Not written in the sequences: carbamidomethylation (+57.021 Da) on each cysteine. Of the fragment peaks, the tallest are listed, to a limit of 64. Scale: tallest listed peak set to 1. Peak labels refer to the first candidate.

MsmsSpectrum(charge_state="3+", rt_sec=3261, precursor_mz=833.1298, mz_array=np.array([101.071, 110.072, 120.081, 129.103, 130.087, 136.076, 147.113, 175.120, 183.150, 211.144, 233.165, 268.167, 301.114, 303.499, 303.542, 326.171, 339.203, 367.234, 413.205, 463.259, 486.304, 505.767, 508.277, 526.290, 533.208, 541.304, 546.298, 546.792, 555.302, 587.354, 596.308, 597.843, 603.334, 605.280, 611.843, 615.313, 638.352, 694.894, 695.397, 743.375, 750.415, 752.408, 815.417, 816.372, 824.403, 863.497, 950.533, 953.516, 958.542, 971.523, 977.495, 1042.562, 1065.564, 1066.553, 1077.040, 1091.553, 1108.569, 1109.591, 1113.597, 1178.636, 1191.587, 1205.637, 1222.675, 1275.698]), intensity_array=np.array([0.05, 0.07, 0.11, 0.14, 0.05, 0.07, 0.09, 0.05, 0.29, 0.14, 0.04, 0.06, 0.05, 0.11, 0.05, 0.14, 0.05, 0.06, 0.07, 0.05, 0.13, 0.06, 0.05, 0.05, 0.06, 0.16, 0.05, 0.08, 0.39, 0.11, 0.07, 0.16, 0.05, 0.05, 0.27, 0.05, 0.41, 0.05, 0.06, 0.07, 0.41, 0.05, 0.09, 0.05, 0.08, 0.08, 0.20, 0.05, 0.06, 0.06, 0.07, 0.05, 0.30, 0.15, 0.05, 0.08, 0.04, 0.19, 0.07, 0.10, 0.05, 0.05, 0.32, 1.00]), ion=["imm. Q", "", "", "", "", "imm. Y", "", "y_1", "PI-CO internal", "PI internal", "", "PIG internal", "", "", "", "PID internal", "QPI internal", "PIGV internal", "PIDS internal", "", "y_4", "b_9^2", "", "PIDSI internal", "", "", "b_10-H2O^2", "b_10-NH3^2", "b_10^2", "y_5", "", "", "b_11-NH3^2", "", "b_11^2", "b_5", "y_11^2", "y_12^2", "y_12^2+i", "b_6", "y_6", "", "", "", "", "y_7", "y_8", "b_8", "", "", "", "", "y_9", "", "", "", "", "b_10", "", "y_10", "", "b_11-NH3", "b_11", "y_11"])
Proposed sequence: NKKEDQPIGVIPIDSIYTPITR [99%]
Modifications: none
Molecular formula: C112H185N29O35
Calculated mass: 2496.3588 Da
Explained intensity: 71%
Backbone bonds with an ion: 14 of 21
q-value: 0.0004
Protein match: DNA-directed RNA polymerase subunit alpha (rpoA, A0ABT6TAV5)
Neutral mass: 2496.368 Da

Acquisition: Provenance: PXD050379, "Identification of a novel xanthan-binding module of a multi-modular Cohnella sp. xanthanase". Source species: Cohnella sp. Conditions of this sample: strain: 56 VKM B-36720; genome: JAZDQE000000000; material: culture supernatant (secretome); extract: in-gel tryptic digest. The peptides come from proteins digested with trypsin. The fragmentation method was HCD, and the measurements were made on Q Exactive HF.